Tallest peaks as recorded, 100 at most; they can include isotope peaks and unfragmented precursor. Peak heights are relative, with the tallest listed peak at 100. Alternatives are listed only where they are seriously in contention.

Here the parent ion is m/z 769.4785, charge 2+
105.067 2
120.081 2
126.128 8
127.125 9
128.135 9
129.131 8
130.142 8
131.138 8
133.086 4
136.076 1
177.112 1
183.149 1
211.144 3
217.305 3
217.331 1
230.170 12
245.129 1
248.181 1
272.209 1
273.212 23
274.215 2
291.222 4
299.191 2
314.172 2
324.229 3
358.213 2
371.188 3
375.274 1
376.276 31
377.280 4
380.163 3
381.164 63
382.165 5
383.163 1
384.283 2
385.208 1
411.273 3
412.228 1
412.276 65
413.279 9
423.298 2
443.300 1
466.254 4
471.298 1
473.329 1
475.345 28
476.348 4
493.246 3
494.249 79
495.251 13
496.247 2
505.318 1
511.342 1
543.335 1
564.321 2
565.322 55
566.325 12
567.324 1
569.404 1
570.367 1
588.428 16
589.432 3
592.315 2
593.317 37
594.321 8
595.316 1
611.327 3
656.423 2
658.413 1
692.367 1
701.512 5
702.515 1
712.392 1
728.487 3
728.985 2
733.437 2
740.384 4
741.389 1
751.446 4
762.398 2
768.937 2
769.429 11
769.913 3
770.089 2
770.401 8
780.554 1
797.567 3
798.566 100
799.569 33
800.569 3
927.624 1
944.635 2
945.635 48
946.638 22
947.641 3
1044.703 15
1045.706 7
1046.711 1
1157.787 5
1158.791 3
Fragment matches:
798.566  y5
494.249  b2
381.164  b1
565.322  a3
945.635  y6
593.317  b3
799.569  y5 isotope
376.276  y1
475.345  y2
946.638  y6 isotope
588.428  y3
1044.703  y7
495.251  b2 isotope
566.325  a3 isotope
230.170  intact tag
128.135  reporter
127.125  reporter
126.128  reporter
130.142  reporter
594.321  b3 isotope
131.138  reporter
129.131  reporter
1045.706  y7 isotope
1157.787  y8
382.165  b1 isotope
701.512  y4
476.348  y2 isotope
466.254  a2
740.384  b4
377.280  y1 isotope
800.569  y5 2nd isotope
324.229  internal PLI
947.641  y6 2nd isotope
1158.791  y8 isotope
589.432  y3 isotope
211.144  internal PL
120.081  imm F
423.298  internal PLIV
358.213  internal FPL
702.515  y4 isotope
567.324  a3 2nd isotope
1046.711  y7 2nd isotope
183.149  internal PL-CO
741.389  b4 isotope
712.392  a4
245.129  internal FP
471.298  internal FPLI
Proposed peptide: (+229.16)-C(+47.98)LVFPLIVK(+229.16) (very likely, 90%)
Modified residues: a TMT 6/10/11-plex tag on the N-terminus, trioxidation on C1 and a TMT 6/10/11-plex tag on K9
Molecular formula: C67[13C]8H126N12[15N]2O17S
Precursor error: +4.5 ppm
Matched intensity: 77%
Bond coverage: 8 of 8
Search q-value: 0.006
Organism: Rattus norvegicus
Order taken from the database: none

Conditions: The analysed material came from Rattus norvegicus. Sample details: material: adenohypophysis; multiplexed conditions: negative control and GnRH (gonadorelin) treated. The digestion used trypsin. Precursors were fragmented using HCD; instrument: Q Exactive HF.